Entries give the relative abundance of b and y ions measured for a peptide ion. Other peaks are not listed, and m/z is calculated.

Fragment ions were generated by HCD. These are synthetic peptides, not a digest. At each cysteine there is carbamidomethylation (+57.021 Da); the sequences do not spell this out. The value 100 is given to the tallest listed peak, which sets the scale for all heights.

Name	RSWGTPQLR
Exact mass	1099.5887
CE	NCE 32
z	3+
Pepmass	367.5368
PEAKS
175.119, 51 y1
244.140, 13 b2
257.161, 33 y4(2+)
288.203, 26 y2
294.648, 2 b5(2+)
416.262, 51 y3
429.235, 2 y7(2+)
430.220, 15 b3
487.241, 65 b4
513.314, 100 y4
588.289, 8 b5
614.362, 2 y5
671.383, 4 y6

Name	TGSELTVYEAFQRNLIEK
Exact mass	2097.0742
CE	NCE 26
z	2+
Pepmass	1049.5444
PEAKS
147.113, 14 y1
276.155, 100 y2
375.151, 10 b4
389.239, 59 y3
488.235, 37 b5
502.324, 13 y4
589.283, 24 b6
616.366, 11 y5
688.351, 24 b7
772.468, 45 y6
798.886, 55 b14(2+)
805.930, 32 y13(2+)
851.415, 11 b8
855.428, 95 b15(2+)
862.473, 36 y14(2+)
900.526, 34 y7
911.970, 30 b16(2+)
926.994, 13 y15(2+)
970.510, 27 y16(2+)
976.492, 40 b17(2+)
980.457, 14 b9
1047.595, 40 y8
1118.632, 68 y9
1247.674, 47 y10
1410.738, 91 y11
1482.722, 10 b13
1509.806, 11 y12
1610.854, 23 y13
1822.933, 13 b16

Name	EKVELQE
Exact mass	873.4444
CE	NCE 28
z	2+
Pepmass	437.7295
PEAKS
148.060, 100 y1
258.145, 10 b2
276.119, 14 y2
357.213, 15 b3
389.203, 5 y3
486.256, 16 b4
599.340, 21 b5
727.398, 9 b6

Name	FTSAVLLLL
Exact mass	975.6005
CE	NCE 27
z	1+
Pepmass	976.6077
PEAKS
245.186, 10 y2
249.123, 5 b2
336.155, 4 b3
407.193, 12 b4
471.354, 6 y4
506.261, 34 b5
619.345, 90 b6
732.429, 100 b7
845.513, 53 b8

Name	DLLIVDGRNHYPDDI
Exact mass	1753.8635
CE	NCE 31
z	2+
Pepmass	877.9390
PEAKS
229.118, 57 b2
247.129, 4 y2
342.202, 80 b3
362.156, 6 y3
455.286, 16 b4
459.209, 100 y4
543.752, 4 y9(2+)
554.355, 4 b5
567.307, 27 b10(2+)
622.272, 21 y5
648.838, 15 b11(2+)
650.799, 6 y11(2+)
697.365, 5 b12(2+)
707.341, 14 y12(2+)
754.878, 18 b13(2+)
763.884, 13 y13(2+)
812.392, 34 b14(2+)
820.426, 5 y14(2+)
996.547, 12 b9
1086.496, 23 y9
1133.606, 27 b10
1201.523, 23 y10
1296.670, 68 b11
1300.592, 36 y11
1413.676, 18 y12

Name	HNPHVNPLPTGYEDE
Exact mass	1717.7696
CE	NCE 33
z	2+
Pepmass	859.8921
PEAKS
148.060, 22 y1
252.109, 95 b2
263.087, 28 y2
349.162, 10 b3
392.130, 12 y3
398.696, 52 b7(2+)
455.238, 28 b8(2+)
486.221, 25 b4
503.764, 5 b9(2+)
554.288, 4 b10(2+)
555.193, 5 y4
582.799, 11 b11(2+)
585.289, 54 b5
612.215, 5 y5
699.332, 71 b6
713.262, 7 y6
728.852, 6 b13(2+)
786.365, 3 b14(2+)
796.385, 16 b7
810.315, 100 y7
909.469, 99 b8
923.399, 4 y8
1020.452, 11 y9
1107.569, 3 b10
1164.591, 9 b11
1327.654, 4 b12
1456.697, 3 b13
1467.675, 5 y13

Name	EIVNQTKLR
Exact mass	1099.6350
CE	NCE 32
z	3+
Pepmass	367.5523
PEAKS
175.119, 44 y1
243.134, 7 b2
259.176, 5 y4(2+)
288.203, 46 y2
323.206, 11 y5(2+)
380.227, 68 y6(2+)
416.298, 36 y3
429.761, 23 y7(2+)
517.346, 100 y4
645.404, 53 y5
759.447, 39 y6
858.516, 2 y7

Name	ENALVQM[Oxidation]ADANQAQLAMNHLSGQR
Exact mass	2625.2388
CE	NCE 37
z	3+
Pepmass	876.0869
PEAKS
175.119, 14 y1
244.093, 57 b2
303.178, 4 y2
315.130, 100 b3
349.191, 3 y6(2+)
360.199, 15 y3
406.212, 2 y7(2+)
428.214, 18 b4
447.231, 46 y4
507.251, 4 y9(2+)
527.282, 4 b5
560.315, 31 y5
563.793, 4 y10(2+)
627.822, 2 y11(2+)
663.341, 5 y12(2+)
697.374, 30 y6
727.370, 6 y13(2+)
784.392, 3 y14(2+)
811.417, 33 y7
819.910, 3 y15(2+)
877.424, 4 y16(2+)
912.942, 2 y17(2+)
942.457, 37 y8
986.460, 2 y18(2+)
1013.495, 58 y9
1126.579, 37 y10
1254.637, 30 y11
1325.674, 28 y12
1453.733, 8 y13
1567.776, 7 y14
1638.813, 5 y15
1753.840, 4 y16
1824.877, 1 y17

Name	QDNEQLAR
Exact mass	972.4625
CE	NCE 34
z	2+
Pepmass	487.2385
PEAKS
175.119, 69 y1
244.093, 22 b2
246.156, 100 y2
359.240, 75 y3
487.299, 68 y4
616.341, 37 y5
730.384, 61 y6
845.411, 32 y7

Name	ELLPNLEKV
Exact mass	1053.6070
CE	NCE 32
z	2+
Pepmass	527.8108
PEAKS
118.086, 3 y1
243.134, 60 b2
246.181, 15 y2
350.205, 63 y6(2+)
356.218, 3 b3
375.224, 9 y3
406.747, 8 y7(2+)
488.308, 10 y4
567.314, 6 b5
602.351, 13 y5
699.404, 100 y6
812.488, 19 y7